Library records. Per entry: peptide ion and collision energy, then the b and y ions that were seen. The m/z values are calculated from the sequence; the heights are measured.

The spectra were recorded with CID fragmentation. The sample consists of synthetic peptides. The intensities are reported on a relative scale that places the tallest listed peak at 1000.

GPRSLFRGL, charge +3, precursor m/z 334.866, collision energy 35
<peaks>
692.409 <1> y6+
658.367 <1> b6+
605.377 <8> y5+
511.299 <113> b5+
492.293 <1000> y4+
473.285 <51> y8++
436.248 <78> b8++
424.759 <228> y7++
407.738 <101> b7++
398.215 <42> b4+
345.224 <208> y3+
311.183 <31> b3+
303.192 <38> y5++
256.153 <299> b5++
246.650 <502> y4++
199.611 <11> b4++
189.123 <27> y2+
173.116 <13> y3++
156.095 <9> b3++
155.081 <13> b2+
132.102 <14> y1+
</peaks>

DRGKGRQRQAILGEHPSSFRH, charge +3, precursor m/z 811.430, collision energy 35
<peaks>
1887.006 <4> b17+
1799.974 <3> b16+
1478.750 <61> y13+
1350.691 <55> y12+
1279.654 <15> y11+
1166.570 <22> y10+
1159.129 <8> y20++
1139.107 <182> b20++
1082.593 <75> b9+
1061.057 <140> b19++
1053.486 <89> y9+
1052.567 <163> y18++
996.465 <61> y8+
988.520 <107> y17++
987.522 <26> b18++
960.009 <86> y16++
954.534 <5> b8+
900.490 <18> b16++
881.958 <204> y15++
867.422 <784> y7+
851.964 <71> b15++
817.929 <118> y14++
798.433 <72> b7+
783.435 <329> b14++
739.879 <1000> y13++
730.363 <408> y6+
718.913 <187> b13++
690.403 <49> b12++
675.849 <47> y12++
670.374 <26> b6+
633.310 <29> y5+
577.318 <24> b10++
546.278 <20> y4+
541.800 <17> b9++
527.247 <4> y9++
514.273 <11> b5+
477.771 <71> b8++
459.246 <33> y3+
457.252 <26> b4+
434.215 <17> y7++
365.685 <14> y6++
312.178 <15> y2+
272.135 <33> b2+
</peaks>

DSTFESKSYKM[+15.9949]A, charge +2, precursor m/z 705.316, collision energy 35
<peaks>
1320.578 <1> b11+
1294.598 <1> y11+
1207.566 <35> y10+
1173.542 <1000> b10+
1106.519 <266> y9+
1045.447 <310> b9+
959.450 <581> y8+
882.384 <172> b8+
830.408 <828> y7+
795.352 <87> b7+
743.376 <208> y6+
667.257 <91> b6+
660.792 <471> b11++
647.803 <874> y11++
615.281 <503> y5+
604.287 <478> y10++
587.275 <58> b10++
580.225 <141> b5+
553.763 <365> y9++
528.249 <120> y4+
523.227 <4> b9++
480.229 <23> y8++
451.182 <35> b4+
441.696 <1> b8++
415.707 <39> y7++
398.180 <3> b7++
372.191 <2> y6++
365.185 <123> y3+
304.114 <36> b3+
237.090 <209> y2+
203.066 <8> b2+
</peaks>

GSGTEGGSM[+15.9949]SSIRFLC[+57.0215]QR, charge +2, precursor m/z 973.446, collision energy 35
<peaks>
1771.774 <181> b17+
1744.811 <10> y15+
1643.763 <55> y14+
1643.715 <55> b16+
1514.720 <27> y13+
1483.685 <107> b15+
1457.699 <3> y12+
1400.677 <4> y11+
1370.600 <49> b14+
1223.532 <115> b13+
1166.610 <69> y9+
1079.578 <53> y8+
1067.431 <38> b12+
992.546 <35> y7+
954.347 <83> b11+
944.936 <157> y17++
901.420 <392> y16++
886.391 <143> b17++
879.462 <78> y6+
867.315 <123> b10+
822.385 <127> y14++
822.361 <127> b16++
757.864 <1000> y13++
742.346 <26> b15++
729.353 <72> y12++
723.361 <282> y5+
700.842 <35> y11++
657.326 <70> y10++
633.247 <29> b8+
612.270 <171> b13++
583.809 <113> y9++
576.292 <147> y4+
546.215 <9> b7+
489.194 <21> b6+
463.208 <81> y3+
432.173 <34> b5+
303.178 <19> y2+
303.130 <19> b4+
</peaks>

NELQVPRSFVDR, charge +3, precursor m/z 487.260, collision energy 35
<peaks>
1170.627 <1> b10+
924.490 <1> b8+
876.469 <1> y7+
837.458 <1> b7+
779.416 <1> y6+
681.357 <7> b6+
673.365 <48> y11++
643.330 <10> b11++
623.315 <132> y5+
608.844 <1000> y10++
584.304 <20> b5+
552.301 <357> y9++
536.283 <6> y4+
488.272 <2> y8++
462.749 <9> b8++
438.738 <181> y7++
419.233 <4> b7++
390.212 <7> y6++
389.214 <12> y3+
357.177 <76> b3+
312.161 <11> y5++
290.146 <2> y2+
268.645 <1> y4++
244.093 <113> b2+
195.111 <1> y3++
175.119 <15> y1+
</peaks>

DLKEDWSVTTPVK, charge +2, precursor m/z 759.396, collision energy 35
<peaks>
1371.679 <36> b12+
1289.674 <43> y11+
1272.611 <4> b11+
1175.558 <84> b10+
1161.579 <609> y10+
1074.510 <43> b9+
1032.536 <416> y9+
973.463 <58> b8+
917.509 <321> y8+
874.394 <28> b7+
787.362 <70> b6+
731.430 <278> y7+
701.882 <1000> y12++
686.343 <5> b12++
645.340 <880> y11++
644.398 <94> y6+
636.809 <60> b11++
601.283 <159> b5+
588.283 <2> b10++
581.293 <3> y10++
545.329 <129> y5+
537.759 <3> b9++
487.235 <30> b8++
486.256 <164> b4+
459.258 <3> y8++
444.282 <96> y4+
437.701 <2> b7++
394.185 <1> b6++
357.213 <27> b3+
343.234 <175> y3+
246.181 <7> y2+
229.118 <4> b2+
</peaks>

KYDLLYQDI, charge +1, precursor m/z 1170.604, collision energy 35
<peaks>
1042.509 <46> y8+
1039.510 <1000> b8+
924.483 <494> b7+
879.446 <49> y7+
796.424 <540> b6+
764.419 <69> y6+
651.335 <26> y5+
633.361 <420> b5+
538.251 <38> y4+
520.277 <91> b4+
407.193 <58> b3+
375.187 <13> y3+
</peaks>

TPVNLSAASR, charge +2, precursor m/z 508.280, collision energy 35
<peaks>
914.505 <31> y9+
841.441 <17> b9+
817.453 <413> y8+
754.409 <27> b8+
718.384 <876> y7+
683.372 <22> b7+
612.335 <50> b6+
604.341 <415> y6+
525.303 <186> b5+
491.257 <1000> y5+
457.756 <763> y9++
412.219 <144> b4+
409.230 <89> y8++
404.225 <241> y4+
359.696 <9> y7++
333.188 <124> y3+
298.176 <259> b3+
262.151 <57> y2+
246.132 <2> y5++
199.108 <117> b2+
175.119 <23> y1+
</peaks>

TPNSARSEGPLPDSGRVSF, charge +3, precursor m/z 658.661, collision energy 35
<peaks>
1409.666 <1> b14+
1347.654 <1> y13+
1322.634 <1> b13+
1260.622 <1> y12+
1207.607 <1> b12+
1131.579 <21> y11+
1110.554 <307> b11+
1074.558 <11> y10+
997.470 <4> b10+
977.505 <34> y9+
936.964 <18> y18++
904.948 <30> b18++
900.417 <96> b9+
888.437 <351> y17++
864.421 <1000> y8+
861.432 <43> b17++
843.396 <61> b8+
831.416 <178> y16++
811.898 <36> b16++
787.900 <114> y15++
767.368 <136> y7+
752.381 <55> y14++
733.847 <5> b15++
714.353 <8> b7+
705.336 <25> b14++
661.820 <1> b13++
652.341 <104> y6+
627.321 <42> b6+
604.307 <62> b12++
566.293 <72> y11++
565.309 <52> y5+
555.781 <364> b11++
508.288 <9> y4+
499.239 <92> b10++
489.256 <6> y9++
471.220 <9> b5+
450.712 <19> b9++
422.201 <22> b8++
400.183 <35> b4+
384.188 <5> y7++
357.680 <3> b7++
352.187 <5> y3+
326.674 <2> y6++
314.164 <4> b6++
313.151 <6> b3+
283.158 <2> y5++
253.118 <11> y2+
199.108 <13> b2+
</peaks>

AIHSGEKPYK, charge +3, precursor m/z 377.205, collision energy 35
<peaks>
808.420 <16> y7+
723.378 <24> b7+
721.388 <25> y6+
595.283 <82> b6+
535.324 <12> y4+
529.785 <144> y9++
492.251 <108> b9++
473.243 <1000> y8++
466.241 <36> b5+
409.219 <74> b4+
407.229 <124> y3+
404.714 <171> y7++
362.193 <109> b7++
361.198 <238> y6++
332.687 <42> y5++
322.187 <74> b3+
310.176 <71> y2+
298.145 <51> b6++
268.166 <14> y4++
185.128 <222> b2+
147.113 <19> y1+
</peaks>